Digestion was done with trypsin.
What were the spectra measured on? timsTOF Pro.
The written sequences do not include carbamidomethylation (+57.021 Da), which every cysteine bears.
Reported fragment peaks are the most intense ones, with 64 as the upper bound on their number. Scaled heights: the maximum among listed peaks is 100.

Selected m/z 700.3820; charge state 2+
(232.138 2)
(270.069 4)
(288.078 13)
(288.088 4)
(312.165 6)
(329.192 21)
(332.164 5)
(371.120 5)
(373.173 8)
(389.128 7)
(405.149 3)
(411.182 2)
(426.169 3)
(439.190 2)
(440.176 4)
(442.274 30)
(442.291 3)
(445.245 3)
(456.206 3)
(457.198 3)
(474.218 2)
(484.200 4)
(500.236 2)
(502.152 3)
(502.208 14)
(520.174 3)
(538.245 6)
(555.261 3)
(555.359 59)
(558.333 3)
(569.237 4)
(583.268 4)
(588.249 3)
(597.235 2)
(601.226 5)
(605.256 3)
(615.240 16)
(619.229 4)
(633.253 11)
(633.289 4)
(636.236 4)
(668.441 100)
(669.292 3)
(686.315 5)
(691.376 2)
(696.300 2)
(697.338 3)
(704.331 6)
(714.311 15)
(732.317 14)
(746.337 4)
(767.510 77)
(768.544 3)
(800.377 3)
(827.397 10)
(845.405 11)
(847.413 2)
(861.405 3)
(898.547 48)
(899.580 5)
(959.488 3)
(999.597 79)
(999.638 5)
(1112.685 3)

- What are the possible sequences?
  - GDDITMVIILPGR | 99%

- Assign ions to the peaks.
  y2 (232.138) | y3 (329.192) | y4 (442.274) | y5 (555.359) | y6 (668.441) | y7 (767.510) | y8 (898.547) | y9 (999.597) | y10 (1112.685) | b3 (288.078) | b5 (502.208) | b6 (633.253) | b7 (732.317) | b8 (845.405) | y3-NH3 (312.165) | b3-H2O (270.069) | b5-H2O (484.200) | b6-H2O (615.240) | b7-H2O (714.311) | b8-H2O (827.397) | a5 (474.218) | a6 (605.256) | precursor-H2O++ (691.376) | int TMV (332.164) | int ITMV (445.245)

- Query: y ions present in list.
  y2, y3, y4, y5, y6, y7, y8, y9 and y10.

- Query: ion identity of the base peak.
  m/z 668.441 is labelled y6, which refers to the last 6 residues (IILPGR), charge 1+.